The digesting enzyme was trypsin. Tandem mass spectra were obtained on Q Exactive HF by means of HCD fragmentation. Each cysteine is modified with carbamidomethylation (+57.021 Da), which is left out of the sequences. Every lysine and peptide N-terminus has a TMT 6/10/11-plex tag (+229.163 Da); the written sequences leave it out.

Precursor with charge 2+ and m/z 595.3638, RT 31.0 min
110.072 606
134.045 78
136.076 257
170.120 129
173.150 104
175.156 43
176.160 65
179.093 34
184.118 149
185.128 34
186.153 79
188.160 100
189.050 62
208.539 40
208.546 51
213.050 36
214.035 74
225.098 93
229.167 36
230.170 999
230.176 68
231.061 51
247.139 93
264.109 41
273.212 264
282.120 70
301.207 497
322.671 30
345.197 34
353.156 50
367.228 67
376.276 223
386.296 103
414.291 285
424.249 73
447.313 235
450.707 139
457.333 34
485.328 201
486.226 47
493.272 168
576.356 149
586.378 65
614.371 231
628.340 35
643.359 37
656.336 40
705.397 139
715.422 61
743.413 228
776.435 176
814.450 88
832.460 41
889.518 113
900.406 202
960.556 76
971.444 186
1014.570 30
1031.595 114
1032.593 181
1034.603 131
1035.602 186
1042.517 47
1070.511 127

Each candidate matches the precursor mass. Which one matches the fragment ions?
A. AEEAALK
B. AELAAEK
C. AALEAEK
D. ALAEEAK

D, which is ALAEEAK.

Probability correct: 99%
Assigned peaks:
* 376.276 = y1
* 447.313 = y2
* 576.356 = y3
* 705.397 = y4
* 776.435 = y5
* 889.518 = y6
* 301.207 = b1
* 414.291 = b2
* 485.328 = b3
* 614.371 = b4
* 743.413 = b5
* 814.450 = b6
* 273.212 = a1
* 386.296 = a2
* 457.333 = a3
* 586.378 = a4
* 715.422 = a5
* 230.170 = intact tag